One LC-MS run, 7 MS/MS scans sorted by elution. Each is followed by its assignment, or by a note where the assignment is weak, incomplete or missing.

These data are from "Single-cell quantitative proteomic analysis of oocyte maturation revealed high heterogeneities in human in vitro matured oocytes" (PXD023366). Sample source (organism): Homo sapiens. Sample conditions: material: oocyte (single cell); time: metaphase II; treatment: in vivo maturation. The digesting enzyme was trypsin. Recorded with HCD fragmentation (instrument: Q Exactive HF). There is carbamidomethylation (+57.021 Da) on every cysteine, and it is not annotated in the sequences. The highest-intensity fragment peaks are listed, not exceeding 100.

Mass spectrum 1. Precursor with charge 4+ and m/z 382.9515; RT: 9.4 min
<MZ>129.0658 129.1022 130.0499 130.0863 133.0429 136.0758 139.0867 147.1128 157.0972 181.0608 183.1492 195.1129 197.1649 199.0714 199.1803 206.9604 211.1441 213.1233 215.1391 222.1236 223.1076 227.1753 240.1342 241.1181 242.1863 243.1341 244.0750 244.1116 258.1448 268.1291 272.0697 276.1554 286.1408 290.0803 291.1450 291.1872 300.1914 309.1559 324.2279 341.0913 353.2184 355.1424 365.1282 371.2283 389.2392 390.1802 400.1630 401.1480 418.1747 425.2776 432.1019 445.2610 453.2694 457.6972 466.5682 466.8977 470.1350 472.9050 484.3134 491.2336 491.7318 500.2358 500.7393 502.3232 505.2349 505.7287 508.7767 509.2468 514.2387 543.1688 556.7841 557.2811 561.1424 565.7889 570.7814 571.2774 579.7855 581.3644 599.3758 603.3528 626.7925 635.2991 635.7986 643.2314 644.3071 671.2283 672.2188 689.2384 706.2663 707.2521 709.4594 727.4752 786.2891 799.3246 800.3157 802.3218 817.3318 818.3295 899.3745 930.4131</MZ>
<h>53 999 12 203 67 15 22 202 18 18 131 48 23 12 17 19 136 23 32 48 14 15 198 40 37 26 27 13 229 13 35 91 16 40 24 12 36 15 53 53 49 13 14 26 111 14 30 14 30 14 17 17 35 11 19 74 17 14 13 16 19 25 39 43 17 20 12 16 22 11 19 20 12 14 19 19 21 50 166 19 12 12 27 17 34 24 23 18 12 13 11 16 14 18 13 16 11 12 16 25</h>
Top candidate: LKECCE(-18.01)KPLLEK [tentative] / LKE(-18.01)CCEKPLLEK [tentative]
Localization is not certain.
Protein match: Albumin (ALB, P02768)
Residues: 299-310
Precursor neutral mass: 1527.777 Da
Peak labels (best match): 129.1022 y1-H2O; 258.1448 y2-H2O; 130.0863 y1-NH3; 147.1128 y1; 599.3758 y5; 389.2392 y3; 276.1554 y2; 133.0429 immonium C(cam); 324.2279 PLL internal; 581.3644 y5-H2O; 353.2184 b3-H2O; 502.3232 y4; 242.1863 b2; 300.1914 y5 2+; 453.2694 PLLE internal; 644.3071 y10 2+; 400.1630 CE(-18.01)K internal; 418.1747 KEC internal; 635.7986 y10-NH3 2+; 371.2283 b3; 930.4131 b7; 514.2387 b8 2+; 579.7855 y9 2+; 505.7287 b8-NH3 2+; 571.2774 y9-NH3 2+; 570.7814 b9 2+; 432.1019 CCE(-18.01) internal; 505.2349 b8-H2O 2+; 802.3218 b6; 727.4752 y6; 484.3134 y4-H2O; 561.1424 ECCE(-18.01) internal; 291.1872 y5-H2O 2+; 635.2991 y10-H2O 2+; 709.4594 y6-H2O

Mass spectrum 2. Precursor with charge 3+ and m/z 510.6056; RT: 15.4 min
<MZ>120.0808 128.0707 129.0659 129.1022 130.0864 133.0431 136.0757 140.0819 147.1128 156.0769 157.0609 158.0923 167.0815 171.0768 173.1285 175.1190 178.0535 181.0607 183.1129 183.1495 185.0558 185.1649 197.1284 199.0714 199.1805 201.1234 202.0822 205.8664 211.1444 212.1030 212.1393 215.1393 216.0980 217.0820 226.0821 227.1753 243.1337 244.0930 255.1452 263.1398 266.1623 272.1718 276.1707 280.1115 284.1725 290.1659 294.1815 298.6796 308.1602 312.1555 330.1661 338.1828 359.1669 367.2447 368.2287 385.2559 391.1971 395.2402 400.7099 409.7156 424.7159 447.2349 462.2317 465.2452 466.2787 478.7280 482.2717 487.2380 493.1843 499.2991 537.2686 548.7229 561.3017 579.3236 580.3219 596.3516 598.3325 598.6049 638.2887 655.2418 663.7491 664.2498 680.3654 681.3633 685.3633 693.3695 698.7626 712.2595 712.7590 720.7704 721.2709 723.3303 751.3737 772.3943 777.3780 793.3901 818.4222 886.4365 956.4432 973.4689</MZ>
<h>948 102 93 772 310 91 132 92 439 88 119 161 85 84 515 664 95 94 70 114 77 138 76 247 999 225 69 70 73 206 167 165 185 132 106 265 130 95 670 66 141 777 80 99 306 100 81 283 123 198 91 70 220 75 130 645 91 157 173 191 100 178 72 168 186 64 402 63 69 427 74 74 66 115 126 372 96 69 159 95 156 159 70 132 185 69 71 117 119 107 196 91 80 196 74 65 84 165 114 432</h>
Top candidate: LLESISNSSSNIHK picked at isotope +1 [firm]
Calculated monoisotopic mass: 1527.7893 Da
Intensity explained: 25%
Protein match: Protein maelstrom homolog (MAEL, Q96JY0)
Residues: 396-409
Precursor neutral mass: 1528.795 Da (M+1 peak)
Peak labels: 199.1805 a2; 129.1022 y1-H2O; 147.1128 y1; 973.4689 y9; 130.0864 y1-NH3; 284.1725 y2; 227.1753 b2; 772.3943 y7; 685.3633 y6; 886.4365 y8; 266.1623 y2-H2O; 580.3219 y5-H2O; 956.4432 y9-NH3; 598.3325 y5; 478.7280 y9-NH3 2+; 487.2380 y9 2+

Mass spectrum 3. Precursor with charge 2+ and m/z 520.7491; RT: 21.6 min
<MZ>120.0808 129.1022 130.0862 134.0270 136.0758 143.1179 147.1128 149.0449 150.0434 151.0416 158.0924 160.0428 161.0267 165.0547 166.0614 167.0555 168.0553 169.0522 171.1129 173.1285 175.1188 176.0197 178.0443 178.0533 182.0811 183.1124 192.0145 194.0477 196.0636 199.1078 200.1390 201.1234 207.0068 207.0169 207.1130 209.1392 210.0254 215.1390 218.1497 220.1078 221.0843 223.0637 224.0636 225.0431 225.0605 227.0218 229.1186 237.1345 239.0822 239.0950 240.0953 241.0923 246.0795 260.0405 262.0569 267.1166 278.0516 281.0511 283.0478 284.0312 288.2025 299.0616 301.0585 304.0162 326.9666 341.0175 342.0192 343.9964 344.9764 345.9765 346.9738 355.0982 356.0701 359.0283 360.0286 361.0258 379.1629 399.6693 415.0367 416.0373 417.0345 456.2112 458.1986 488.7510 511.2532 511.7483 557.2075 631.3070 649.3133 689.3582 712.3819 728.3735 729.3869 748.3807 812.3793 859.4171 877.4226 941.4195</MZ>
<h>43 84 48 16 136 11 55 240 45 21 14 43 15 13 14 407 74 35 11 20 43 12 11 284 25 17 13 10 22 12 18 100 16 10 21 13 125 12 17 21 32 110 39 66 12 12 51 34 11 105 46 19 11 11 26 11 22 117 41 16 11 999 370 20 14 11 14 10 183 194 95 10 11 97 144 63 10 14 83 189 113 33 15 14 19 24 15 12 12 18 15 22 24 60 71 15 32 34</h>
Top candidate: VEVRPMM(+15.99)Y [tentative] / VEVRPM(+15.99)MY [speculative]
Localization is not certain.
Precursor neutral mass: 1039.484 Da
Peak labels (best match): 136.0758 immonium Y; 201.1234 a2; 812.3793 y6; 748.3807 y6-CH4SO; 229.1186 b2; 941.4195 y7; 877.4226 y7-CH4SO; 182.0811 y1; 511.7483 prec-H2O 2+; 557.2075 y4; 859.4171 b7; 712.3819 b6; 488.7510 prec-CH4SO 2+; 649.3133 y5-CH4SO

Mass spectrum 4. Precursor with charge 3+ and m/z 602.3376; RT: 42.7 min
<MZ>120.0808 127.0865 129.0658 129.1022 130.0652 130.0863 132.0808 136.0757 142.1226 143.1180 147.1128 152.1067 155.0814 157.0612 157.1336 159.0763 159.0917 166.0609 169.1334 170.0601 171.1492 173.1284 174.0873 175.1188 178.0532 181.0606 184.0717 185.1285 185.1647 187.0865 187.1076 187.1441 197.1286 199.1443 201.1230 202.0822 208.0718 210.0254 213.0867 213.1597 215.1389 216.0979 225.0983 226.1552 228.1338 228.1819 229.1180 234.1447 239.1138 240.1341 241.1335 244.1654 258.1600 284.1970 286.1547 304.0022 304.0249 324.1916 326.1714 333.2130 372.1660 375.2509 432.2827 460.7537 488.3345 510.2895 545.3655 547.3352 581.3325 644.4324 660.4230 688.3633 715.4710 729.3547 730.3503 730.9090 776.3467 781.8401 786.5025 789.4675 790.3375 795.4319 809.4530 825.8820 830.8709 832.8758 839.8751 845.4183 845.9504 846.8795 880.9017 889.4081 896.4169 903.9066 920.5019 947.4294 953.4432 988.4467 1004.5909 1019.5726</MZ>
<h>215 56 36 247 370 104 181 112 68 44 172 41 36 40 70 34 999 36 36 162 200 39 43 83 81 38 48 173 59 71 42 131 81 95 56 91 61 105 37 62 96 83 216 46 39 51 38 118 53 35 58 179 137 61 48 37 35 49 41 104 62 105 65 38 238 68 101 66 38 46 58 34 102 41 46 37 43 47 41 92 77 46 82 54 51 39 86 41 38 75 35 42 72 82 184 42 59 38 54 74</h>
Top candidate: LTEASCKDLAAVLVVSK picked at isotope +1 [firm]
Calculated monoisotopic mass: 1802.9812 Da
Intensity explained: 18%
Protein match: NACHT, LRR and PYD domains-containing protein 7 (NLRP7, Q8WX94)
Residues: 830-846
Precursor neutral mass: 1803.991 Da (M+1 peak)
Peak labels: 129.1022 y1-H2O; 147.1128 y1; 187.1441 a2; 234.1447 y2; 333.2130 y3; 130.0863 y1-NH3; 715.4710 y7; 545.3655 y5; 215.1389 b2; 197.1286 b2-H2O; 432.2827 y4; 795.4319 y15 2+; 644.4324 y6; 786.5025 y8; 326.1714 b3-H2O; 845.9504 y16 2+; 730.9090 y14 2+

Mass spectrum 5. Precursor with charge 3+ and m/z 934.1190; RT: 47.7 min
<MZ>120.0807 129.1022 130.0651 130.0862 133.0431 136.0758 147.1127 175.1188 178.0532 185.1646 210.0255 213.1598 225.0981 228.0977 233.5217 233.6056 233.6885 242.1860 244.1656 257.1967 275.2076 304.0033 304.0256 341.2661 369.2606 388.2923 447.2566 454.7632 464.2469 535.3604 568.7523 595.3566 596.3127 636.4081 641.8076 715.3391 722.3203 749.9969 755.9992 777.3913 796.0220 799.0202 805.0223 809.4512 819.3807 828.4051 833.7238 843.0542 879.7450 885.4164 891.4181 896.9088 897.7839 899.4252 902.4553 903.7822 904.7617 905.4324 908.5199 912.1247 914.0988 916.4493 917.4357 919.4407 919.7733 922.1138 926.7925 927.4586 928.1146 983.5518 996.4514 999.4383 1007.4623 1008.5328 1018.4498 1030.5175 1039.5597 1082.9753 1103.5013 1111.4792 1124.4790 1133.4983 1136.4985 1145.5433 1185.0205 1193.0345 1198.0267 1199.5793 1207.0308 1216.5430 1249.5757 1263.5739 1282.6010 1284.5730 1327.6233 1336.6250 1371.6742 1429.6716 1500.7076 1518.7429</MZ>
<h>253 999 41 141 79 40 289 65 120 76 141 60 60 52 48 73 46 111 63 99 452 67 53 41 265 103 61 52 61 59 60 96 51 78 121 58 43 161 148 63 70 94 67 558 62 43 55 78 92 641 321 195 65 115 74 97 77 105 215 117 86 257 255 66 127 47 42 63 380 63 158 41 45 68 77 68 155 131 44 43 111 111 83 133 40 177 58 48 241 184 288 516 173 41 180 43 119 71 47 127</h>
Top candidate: LVRPEVDVMCTAFHDNEETFLKK and a sodium ion in place of a proton (+21.982 Da), position not fixed by the fragments [good]
Protein match: Albumin (ALB, P02768)
Residues: 139-161
Precursor neutral mass: 2799.335 Da
Peak labels: 129.1022 y1-H2O; 809.4512 b7; 1263.5739 b21 2+; 275.2076 y2; 928.1146 prec-H2O 3+; 147.1127 y1; 369.2606 b3; 120.0807 immonium F; 1207.0308 b20 2+; 908.5199 b8; 1216.5430 y20 2+; 1327.6233 b22 2+; 1282.6010 y10; 996.4514 y16 2+; 1039.5597 b9; 130.0862 y1-NH3; 1145.5433 y9; 1082.9753 b18 2+; 1518.7429 b13; 641.8076 y10 2+; 1371.6742 b12; 1133.4983 b19 2+; 242.1860 LK internal; 388.2923 y3; 257.1967 y2-H2O; 595.3566 b5; 133.0431 immonium C(cam); 636.4081 y5; 185.1646 a2; 1429.6716 y11; 1030.5175 y8; 213.1598 b2; 535.3604 y4; 715.3391 y11 2+; 1198.0267 b20-H2O 2+; 454.7632 b8 2+; 1500.7076 y12; 1007.4623 b17 2+; 1103.5013 y18 2+; 828.4051 b14 2+; 341.2661 a3

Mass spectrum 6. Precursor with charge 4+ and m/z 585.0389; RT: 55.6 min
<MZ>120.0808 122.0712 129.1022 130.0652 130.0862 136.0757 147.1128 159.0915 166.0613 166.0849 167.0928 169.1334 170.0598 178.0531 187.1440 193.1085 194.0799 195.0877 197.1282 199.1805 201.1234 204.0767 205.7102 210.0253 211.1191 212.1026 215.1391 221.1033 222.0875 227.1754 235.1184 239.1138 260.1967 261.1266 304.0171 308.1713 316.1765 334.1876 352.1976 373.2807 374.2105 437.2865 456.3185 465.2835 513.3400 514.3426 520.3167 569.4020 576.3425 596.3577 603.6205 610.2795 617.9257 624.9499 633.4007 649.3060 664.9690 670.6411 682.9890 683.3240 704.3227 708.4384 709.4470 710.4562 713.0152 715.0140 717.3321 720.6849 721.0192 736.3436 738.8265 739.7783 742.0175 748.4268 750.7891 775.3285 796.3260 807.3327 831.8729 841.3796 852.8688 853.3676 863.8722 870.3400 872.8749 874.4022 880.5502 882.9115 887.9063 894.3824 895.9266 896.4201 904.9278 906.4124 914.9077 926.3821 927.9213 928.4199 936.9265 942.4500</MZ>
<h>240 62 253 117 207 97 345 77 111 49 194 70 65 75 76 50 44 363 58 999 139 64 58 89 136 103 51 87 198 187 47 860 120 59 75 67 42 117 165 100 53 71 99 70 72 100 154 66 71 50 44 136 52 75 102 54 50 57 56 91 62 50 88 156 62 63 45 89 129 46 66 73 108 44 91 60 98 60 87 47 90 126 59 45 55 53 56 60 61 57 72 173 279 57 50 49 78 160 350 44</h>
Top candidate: IITHPNFNGNTLDNDIM(+15.99)LIK, carrying a potassium ion in place of a proton (+37.956 Da) at an undetermined site [good]
Protein match: Trypsin (P00761)
Residues: 78-97
Precursor neutral mass: 2336.126 Da
Peak labels: 199.1805 a2; 936.9265 y16 2+; 147.1128 y1; 904.9278 y16-CH4SO 2+; 129.1022 y1-H2O; 120.0808 immonium F; 130.0862 y1-NH3; 227.1754 b2; 352.1976 ITH internal; 928.4199 y16-NH3 2+; 520.3167 y4; 853.3676 b15 2+ isotope; 260.1967 y2; 334.1876 ITH-H2O internal; 742.0175 y19 3+; 633.4007 y5; 373.2807 y3; 456.3185 y4-CH4SO; 852.8688 b15 2+; 927.9213 y16-H2O 2+; 187.1440 y3 2+; 437.2865 a4; 465.2835 b4; 569.4020 y5-CH4SO; 704.3227 y18 3+; 670.6411 y17 3+; 374.2105 IM(+15.99)L internal; 748.4268 y6

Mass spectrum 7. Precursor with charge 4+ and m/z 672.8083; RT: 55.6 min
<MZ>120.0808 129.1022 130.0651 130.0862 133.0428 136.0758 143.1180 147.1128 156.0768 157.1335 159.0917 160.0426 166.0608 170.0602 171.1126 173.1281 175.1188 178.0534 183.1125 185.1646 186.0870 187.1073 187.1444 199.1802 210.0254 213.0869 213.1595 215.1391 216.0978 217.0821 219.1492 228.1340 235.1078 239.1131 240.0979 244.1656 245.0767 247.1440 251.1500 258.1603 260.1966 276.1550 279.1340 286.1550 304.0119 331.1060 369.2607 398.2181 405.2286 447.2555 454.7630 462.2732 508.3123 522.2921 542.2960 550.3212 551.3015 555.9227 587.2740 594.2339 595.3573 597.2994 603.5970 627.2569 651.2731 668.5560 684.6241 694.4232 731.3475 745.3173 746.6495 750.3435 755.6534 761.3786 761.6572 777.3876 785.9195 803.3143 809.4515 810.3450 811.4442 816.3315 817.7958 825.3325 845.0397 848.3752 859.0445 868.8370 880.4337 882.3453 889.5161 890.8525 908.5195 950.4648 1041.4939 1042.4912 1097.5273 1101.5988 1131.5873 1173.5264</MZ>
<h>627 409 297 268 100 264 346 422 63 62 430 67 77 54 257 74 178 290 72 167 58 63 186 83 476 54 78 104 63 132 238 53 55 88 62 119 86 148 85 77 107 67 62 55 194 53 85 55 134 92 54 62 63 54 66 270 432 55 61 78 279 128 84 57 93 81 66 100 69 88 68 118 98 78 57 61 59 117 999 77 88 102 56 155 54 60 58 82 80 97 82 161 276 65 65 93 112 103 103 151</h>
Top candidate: LVRPEVDVMCTAFHDNEETFLK with a calcium ion in place of two protons (+37.947 Da); the site is not settled [good]
Protein match: Albumin (ALB, P02768)
Residues: 139-160
Precursor neutral mass: 2687.204 Da
Peak labels: 809.4515 b7; 120.0808 immonium F; 147.1128 y1; 129.1022 y1-H2O; 595.3573 b5; 908.5195 b8; 130.0862 y1-NH3; 185.1646 a2; 890.8525 y14 2+; 825.3325 y13 2+; 405.2286 b7 2+; 260.1966 y2; 816.3315 y13-H2O 2+; 133.0428 immonium C(cam); 694.4232 b6; 882.3453 y14-NH3 2+; 745.3173 y12 2+; 369.2607 b3; 603.5970 b15 3+; 668.5560 prec-NH3 4+; 880.4337 y7; 213.1595 b2; 594.2339 y14 3+; 810.3450 b20 3+; 684.6241 b17 3+; 508.3123 y4; 859.0445 y21 3+; 627.2569 y15 3+; 454.7630 b8 2+